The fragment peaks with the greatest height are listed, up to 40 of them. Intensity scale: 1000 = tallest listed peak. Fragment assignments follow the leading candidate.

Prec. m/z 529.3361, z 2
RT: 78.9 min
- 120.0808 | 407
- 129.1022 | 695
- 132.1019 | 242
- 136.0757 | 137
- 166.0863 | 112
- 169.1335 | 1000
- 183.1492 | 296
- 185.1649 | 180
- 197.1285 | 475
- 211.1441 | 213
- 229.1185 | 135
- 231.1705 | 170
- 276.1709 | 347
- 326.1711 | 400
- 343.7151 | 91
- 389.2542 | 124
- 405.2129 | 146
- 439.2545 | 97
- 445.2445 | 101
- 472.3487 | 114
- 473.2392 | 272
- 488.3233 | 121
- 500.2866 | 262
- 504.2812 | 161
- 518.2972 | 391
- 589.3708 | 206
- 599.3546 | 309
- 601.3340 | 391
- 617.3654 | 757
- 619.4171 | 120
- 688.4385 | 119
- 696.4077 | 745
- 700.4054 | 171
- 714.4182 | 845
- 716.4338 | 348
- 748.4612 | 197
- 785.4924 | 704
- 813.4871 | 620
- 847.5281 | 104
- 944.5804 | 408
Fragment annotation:
120.0808,imm. F
132.1019,y1
183.1492,a2
211.1441,b2
231.1705,y2
326.1711,int(PVE)
389.2542,int(FKL)
405.2129,int(EFK)
439.2545,b4
472.3487,y4
473.2392,int(PVEF)
488.3233,int(FKLV)
504.2812,int(VEFK)
518.2972,int(EFKL)
601.3340,int(PVEFK)
619.4171,y5
696.4077,b6-H2O
714.4182,b6
748.4612,y6
847.5281,y7
944.5804,y8
Candidate peptides:
#1 IPVEFKLVI [99%]
Elemental formula: C53H88N10O12; Cleavages seen: 8 of 8; Source protein: Endoplasmic reticulum transmembrane helix translocase (ATP13A1, Q9HD20); Organism: Homo sapiens

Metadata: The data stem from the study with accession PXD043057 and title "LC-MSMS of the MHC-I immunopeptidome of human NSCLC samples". Sample source (organism): Homo sapiens. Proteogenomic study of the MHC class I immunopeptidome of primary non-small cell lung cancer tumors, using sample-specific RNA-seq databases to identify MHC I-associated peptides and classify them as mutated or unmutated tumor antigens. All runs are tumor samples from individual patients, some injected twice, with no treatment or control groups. Conditions of this sample: material: lung tumor tissue; clinical group: non-small cell lung carcinoma; extract: MHC class I immunoprecipitation (W6/32), eluted peptides. Protease: none. Tandem mass spectra were obtained on orbitrap.